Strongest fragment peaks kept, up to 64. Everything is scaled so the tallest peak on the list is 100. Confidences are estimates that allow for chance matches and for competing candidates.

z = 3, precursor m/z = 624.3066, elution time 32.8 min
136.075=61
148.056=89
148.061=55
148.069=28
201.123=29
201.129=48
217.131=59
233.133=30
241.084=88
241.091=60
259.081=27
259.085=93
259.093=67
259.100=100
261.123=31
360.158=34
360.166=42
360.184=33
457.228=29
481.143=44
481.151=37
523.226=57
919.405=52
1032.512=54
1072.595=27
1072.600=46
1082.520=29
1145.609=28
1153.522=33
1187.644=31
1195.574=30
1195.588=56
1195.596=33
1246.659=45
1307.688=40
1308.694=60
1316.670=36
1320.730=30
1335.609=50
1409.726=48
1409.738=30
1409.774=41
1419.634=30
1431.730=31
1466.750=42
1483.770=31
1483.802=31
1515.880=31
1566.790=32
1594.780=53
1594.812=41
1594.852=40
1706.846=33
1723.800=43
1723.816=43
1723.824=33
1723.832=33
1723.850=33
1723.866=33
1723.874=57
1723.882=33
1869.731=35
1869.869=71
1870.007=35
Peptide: YPFDFQGARIITGQEE
Conf.: 0.99
Other candidates: -
PTMs: none; Elemental formula: C85H123N21O27; Mass error: +4.4 ppm; Intensity explained: 24%; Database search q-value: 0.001; Protein match: Ectonucleoside triphosphate diphosphohydrolase 1 (ENTPD1, P49961); Location: 159-174; Protein's organism: Homo sapiens; Observed mass: 1869.898 Da; Order taken from the database: Y1-P2, F3-D4, F5-R9
Interpreted peaks: Imm-Y = 136.075 | y1 = 148.061 | a2 = 233.133 | y2-H2O = 259.093 | b2 = 261.123 | int. PFD = 360.158 | b4 = 523.226 | b9 = 1082.520 | b10 = 1195.588 | b11 = 1308.694 | b12 = 1409.726 | b13 = 1466.750 | b14 = 1594.812 | b15-NH3 = 1706.846 | b15 = 1723.850

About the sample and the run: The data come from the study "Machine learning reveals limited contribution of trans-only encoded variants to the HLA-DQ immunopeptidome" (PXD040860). Sample species: Homo sapiens. Conditions of this sample: run type: fraction series; strain: IHW09075; material: HLA-homozygous B lymphoblastoid cells; medium: RPMI with 15% fetal bovine serum and sodium pyruvate; extract: HLA-DQ-bound peptides (SPVL3 antibody affinity eluate); fraction: RP-HPLC fraction 23. These peptides were analyzed without prior protease digestion. These spectra were measured on TripleTOF 5600.